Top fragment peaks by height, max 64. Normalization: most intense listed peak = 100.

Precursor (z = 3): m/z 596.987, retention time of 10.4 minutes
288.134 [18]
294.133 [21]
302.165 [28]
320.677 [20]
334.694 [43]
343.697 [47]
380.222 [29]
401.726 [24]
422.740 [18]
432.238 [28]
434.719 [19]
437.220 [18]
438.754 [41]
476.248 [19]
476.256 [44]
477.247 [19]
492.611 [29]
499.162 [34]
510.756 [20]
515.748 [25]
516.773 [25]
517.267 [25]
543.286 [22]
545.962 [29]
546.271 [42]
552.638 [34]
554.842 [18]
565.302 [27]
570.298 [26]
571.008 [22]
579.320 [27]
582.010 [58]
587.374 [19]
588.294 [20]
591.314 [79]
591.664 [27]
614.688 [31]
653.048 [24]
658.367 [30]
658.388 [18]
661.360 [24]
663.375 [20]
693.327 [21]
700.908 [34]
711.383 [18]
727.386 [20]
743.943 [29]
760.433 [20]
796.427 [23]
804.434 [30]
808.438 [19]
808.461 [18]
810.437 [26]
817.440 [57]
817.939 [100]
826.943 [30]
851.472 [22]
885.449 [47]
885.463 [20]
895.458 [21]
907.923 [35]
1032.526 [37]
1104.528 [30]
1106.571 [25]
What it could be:
1. RSGSAKVAFSAIRSTNH - strong
Formula: C75H125N27O24
Theoretical neutral mass: 1787.9391 Da
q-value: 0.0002
Source protein: Cerebellin-1 (Cbln1, Q9R171)
Location: 56-72
Labelled peaks:
* 817.94 = b16²⁺ 13C
* 591.31 = parent-NH3³⁺
* 817.44 = b16²⁺
* 343.70 = b7²⁺
* 885.45 = y8
* 334.69 = b7-H2O²⁺
* 1032.53 = y9
* 579.32 = b12-H2O²⁺
* 570.30 = b6-NH3
* 516.77 = y9²⁺
* 543.29 = y10-H2O²⁺
* 727.39 = y6
* 760.43 = b15²⁺
* 434.72 = y8-NH3²⁺
* 808.44 = b16-H2O²⁺

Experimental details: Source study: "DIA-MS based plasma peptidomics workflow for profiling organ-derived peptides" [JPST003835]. Source organism: Mus musculus. The sample: material: cerebellum; extract: endogenous peptide extract. Digestion: none; peptides measured without protease treatment. The mass spectrometer used for acquisition was timsTOF HT.